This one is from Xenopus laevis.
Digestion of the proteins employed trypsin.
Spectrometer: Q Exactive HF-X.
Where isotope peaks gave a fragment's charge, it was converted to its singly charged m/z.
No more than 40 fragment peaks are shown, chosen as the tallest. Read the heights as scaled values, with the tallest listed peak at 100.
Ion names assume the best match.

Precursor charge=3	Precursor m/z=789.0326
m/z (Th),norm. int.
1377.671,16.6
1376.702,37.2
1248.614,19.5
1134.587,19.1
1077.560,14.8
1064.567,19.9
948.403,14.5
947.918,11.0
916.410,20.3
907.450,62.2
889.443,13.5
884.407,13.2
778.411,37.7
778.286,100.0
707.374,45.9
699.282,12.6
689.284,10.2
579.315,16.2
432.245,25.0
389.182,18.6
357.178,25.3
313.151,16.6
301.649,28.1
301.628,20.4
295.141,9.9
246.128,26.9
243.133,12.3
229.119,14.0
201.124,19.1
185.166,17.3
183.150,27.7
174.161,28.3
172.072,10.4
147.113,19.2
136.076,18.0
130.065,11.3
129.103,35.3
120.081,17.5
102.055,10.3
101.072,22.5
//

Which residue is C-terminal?
Lysine, i.e. K.

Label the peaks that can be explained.
102.06 is immonium E | 120.08 is immonium F | 129.10 is y(1)-H2O | 147.11 is y(1) | 172.07 is GN internal | 243.13 is IE internal | 246.13 is a(2) | 357.18 is LEN internal | 432.25 is y(4) | 579.32 is y(5) | 707.37 is y(7) | 778.29 is b(7) | 778.41 is y(8) | 889.44 is y(9)-H2O | 907.45 is y(9) | 1077.56 is y(11) | 1134.59 is y(12) | 1248.61 is y(13) | 1377.67 is y(14)

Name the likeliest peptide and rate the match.
* C[Carbamidomethyl]IEM[Oxidation]GGNPLENGGIEAGAFDGLK: 0.98

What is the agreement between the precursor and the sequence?
Calculated m/z 789.0315 implies an error of +1.4 ppm.

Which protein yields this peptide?
Biglycan (bgn, Q9IB75), residues 187 to 209; the same sequence is also encoded elsewhere (other genes: 2).

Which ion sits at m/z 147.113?
Identity of m/z 147.113: y(1) - the last residue (K), charge 1+.